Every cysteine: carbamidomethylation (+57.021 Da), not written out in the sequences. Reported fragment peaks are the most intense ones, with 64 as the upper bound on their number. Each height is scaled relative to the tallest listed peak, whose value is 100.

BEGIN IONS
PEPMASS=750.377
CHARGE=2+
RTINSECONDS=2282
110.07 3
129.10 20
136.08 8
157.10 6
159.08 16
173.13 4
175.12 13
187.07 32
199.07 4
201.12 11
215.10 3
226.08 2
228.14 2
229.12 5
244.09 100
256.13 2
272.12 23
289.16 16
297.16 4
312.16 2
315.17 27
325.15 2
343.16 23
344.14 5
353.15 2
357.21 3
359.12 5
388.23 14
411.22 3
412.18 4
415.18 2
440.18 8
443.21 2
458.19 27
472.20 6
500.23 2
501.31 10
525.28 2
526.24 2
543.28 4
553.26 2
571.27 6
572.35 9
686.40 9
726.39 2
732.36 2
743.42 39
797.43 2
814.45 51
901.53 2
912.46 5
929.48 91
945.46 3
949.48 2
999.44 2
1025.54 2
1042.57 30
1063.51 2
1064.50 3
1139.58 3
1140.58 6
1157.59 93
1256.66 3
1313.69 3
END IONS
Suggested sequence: DAGVDIDAGNALVNR
Confidence in the match: confident
Mods: none
Elemental formula: C61H102N20O24
Monoisotopic mass: 1498.7376 Da
Intensity explained: 91%
Cleavages seen: 13 of 14
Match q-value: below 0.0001
Protein match: Phosphoribosylformylglycinamidine cyclo-ligase (purM, Q7N3F7)
Position in protein: 11-25
Taxon: Photorhabdus laumondii
Residues the ladder does not order: D1-A2
Assignments:
* 244.09 = b3
* 1157.59 = y11
* 929.48 = y9
* 814.45 = y8
* 743.42 = y7
* 187.07 = b2
* 1042.57 = y10
* 315.17 = a4
* 458.19 = b5
* 343.16 = b4
* 272.12 = internal-GVD
* 129.10 = internal-GV-CO
* 159.08 = a2
* 289.16 = y2
* 388.23 = y3
* 175.12 = y1
* 201.12 = internal-DI-CO
* 501.31 = y4
* 572.35 = y5
* 686.40 = y6
* 440.18 = b5-H2O
* 157.10 = internal-GV
* 571.27 = b6
* 1140.58 = y11-NH3
* 229.12 = internal-DI
* 912.46 = y9-NH3
* 344.14 = internal-DID
* 543.28 = a6
* 215.10 = internal-VD
* 1313.69 = y13
* 1139.58 = y11-H2O
* 1256.66 = y12
* 553.26 = b6-H2O
* 226.08 = b3-H2O
* 415.18 = internal-DIDA
* 325.15 = b4-H2O
* 797.43 = y8-NH3
* 443.21 = internal-VDID
* 999.44 = b11
* 228.14 = internal-AGV
* 726.39 = y7-NH3
* 1025.54 = y10-NH3

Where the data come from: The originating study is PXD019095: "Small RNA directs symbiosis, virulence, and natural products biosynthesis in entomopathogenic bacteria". Material from Photorhabdus laumondii was analysed. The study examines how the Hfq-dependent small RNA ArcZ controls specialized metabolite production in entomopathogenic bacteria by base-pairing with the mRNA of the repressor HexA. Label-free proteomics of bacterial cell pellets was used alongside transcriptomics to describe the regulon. Protease: trypsin. Data acquired on Q Exactive.